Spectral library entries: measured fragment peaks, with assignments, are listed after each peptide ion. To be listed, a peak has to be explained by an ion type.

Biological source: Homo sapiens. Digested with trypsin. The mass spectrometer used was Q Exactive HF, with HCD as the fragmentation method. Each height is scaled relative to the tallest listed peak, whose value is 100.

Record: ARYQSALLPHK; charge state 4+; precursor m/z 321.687
  {110.072, 100} = imm(H)
  {129.102, 53} = y1-H2O+
  {130.086, 21} = y1-NH3+
  {136.076, 12} = imm(Y)
  {147.113, 32} = y1+
  {247.658, 12} = y4++
  {260.138, 12} = b4++
  {266.161, 36} = y2-H2O+
  {284.172, 54} = y2+
  {294.648, 41} = b5-H2O++
  {303.653, 63} = b5++
  {395.713, 44} = b7++
  {494.310, 34} = y4+
  {606.299, 13} = b5+
Probability: 0.95